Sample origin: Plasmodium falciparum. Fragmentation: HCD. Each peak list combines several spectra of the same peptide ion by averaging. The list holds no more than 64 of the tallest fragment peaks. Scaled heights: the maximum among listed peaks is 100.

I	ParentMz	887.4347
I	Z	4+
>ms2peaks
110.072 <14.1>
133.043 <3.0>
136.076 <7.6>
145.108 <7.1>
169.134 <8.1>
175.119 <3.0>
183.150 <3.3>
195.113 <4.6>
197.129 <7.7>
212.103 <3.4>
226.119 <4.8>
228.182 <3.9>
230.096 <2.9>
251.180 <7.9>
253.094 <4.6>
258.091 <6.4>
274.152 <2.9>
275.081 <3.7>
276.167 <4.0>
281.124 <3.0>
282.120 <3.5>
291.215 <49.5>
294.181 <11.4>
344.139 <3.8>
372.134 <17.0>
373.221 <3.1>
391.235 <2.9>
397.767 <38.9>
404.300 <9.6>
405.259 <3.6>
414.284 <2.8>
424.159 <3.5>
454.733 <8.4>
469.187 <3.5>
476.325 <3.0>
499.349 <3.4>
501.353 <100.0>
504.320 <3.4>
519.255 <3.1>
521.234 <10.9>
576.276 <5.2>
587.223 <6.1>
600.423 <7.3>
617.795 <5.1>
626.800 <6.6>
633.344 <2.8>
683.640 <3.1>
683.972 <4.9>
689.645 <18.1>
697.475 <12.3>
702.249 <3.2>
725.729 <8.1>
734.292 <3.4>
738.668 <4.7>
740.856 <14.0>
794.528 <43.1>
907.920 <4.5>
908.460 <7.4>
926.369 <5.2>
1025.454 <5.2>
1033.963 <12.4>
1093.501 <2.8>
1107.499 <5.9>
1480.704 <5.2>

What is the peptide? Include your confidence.
[+144.1021]-SSSDK[+144.1021]DENTIDYGNHDFPC[+57.0215]NPAPPVPIK[+144.1021] (prob. 0.99)

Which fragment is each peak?
y3 at 501.35, y1 at 291.22, y6 at 794.53, y6^2 at 397.77, b16^3 at 689.65, int. PC[+57.0215]N at 372.13, imm(H) at 110.07, b11^2 at 740.86, b16^2 at 1033.96, y5 at 697.48, int. PPV at 294.18, b4 at 521.23, y2 at 404.30, b6^2 at 454.73, int. PV-CO at 169.13, y3^2 at 251.18, int. PV at 197.13, imm(Y) at 136.08, b6 at 908.46, y4 at 600.42, cleaved tag at 145.11, b9^2 at 626.80, int. PC[+57.0215] at 258.09, b17^2 at 1107.50, b8^2 at 576.28, b16-NH3^2 at 1025.45, b11 at 1480.70, b9-H2O^2 at 617.80, b17^3 at 738.67, int. PP at 195.11, int. HD at 253.09, b14^2 at 907.92, int. C[+57.0215]N at 275.08, int. PC[+57.0215]NP at 469.19, int. GNHD at 424.16, int. NP at 212.10, int. PPVPI at 504.32, b7^2 at 519.26, imm(C(cam)) at 133.04, int. PPVP at 391.24, int. PC[+57.0215]-CO at 230.10

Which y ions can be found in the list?
y1, y2, y3, y4, y5 and y6.

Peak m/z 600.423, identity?
m/z 600.423: y4, the last 4 residues (VPIK), charge 1+.